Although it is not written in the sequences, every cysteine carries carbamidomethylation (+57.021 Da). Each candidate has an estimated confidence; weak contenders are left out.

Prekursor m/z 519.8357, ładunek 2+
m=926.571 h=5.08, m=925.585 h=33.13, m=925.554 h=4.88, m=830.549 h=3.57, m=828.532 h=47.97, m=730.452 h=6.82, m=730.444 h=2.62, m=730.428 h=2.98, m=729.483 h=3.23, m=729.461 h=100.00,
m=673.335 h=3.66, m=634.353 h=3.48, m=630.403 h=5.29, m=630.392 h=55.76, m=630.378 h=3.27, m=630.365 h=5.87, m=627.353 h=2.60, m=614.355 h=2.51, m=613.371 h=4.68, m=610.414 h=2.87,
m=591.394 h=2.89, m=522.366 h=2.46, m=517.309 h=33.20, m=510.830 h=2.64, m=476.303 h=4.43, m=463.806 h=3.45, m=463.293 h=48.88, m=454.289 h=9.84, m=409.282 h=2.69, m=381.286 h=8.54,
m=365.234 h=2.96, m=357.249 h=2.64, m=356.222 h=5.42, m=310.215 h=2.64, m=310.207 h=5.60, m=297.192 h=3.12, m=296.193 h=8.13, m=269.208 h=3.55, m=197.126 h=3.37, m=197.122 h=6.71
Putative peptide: IPVVLSIAAR (prob. 0.99)
Precursor error: -2.8 ppm
Share of listed intensity explained: 77%
Bond coverage: 5 of 9
Source protein: Ketoisovalerate oxidoreductase subunit VorA (NEF87_002421, A0ABY6HRK0)
Location: 106-115
Measured neutral mass: 1037.657 Da
Residues whose order the peaks leave open: S6-R10
Labelled peaks: {"b3": 310.215, "y7^2": 365.234, "a4": 381.286, "b4": 409.282, "y9-H2O^2": 454.289, "y9^2": 463.293, "p-H2O^2": 510.830, "y5": 517.309, "b5": 522.366, "b6-H2O": 591.394, "y6-NH3": 613.371, "y6": 630.392, "y7": 729.461, "y8": 828.532, "y9": 925.585}

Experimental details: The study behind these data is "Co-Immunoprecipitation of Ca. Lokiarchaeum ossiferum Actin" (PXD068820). The sample was taken from Candidatus Lokiarchaeum ossiferum. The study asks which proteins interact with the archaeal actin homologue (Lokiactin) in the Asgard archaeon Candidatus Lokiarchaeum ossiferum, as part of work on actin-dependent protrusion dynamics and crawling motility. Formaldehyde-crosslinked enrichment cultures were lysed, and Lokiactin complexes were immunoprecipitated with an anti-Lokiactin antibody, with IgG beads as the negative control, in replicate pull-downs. Sample details: material: formaldehyde-crosslinked cell lysate; treatment: anti-Lokiactin antibody pull-down; extract: immunoprecipitation, on-bead digest. The digest was prepared with trypsin. The peptides were measured on timsTOF HT.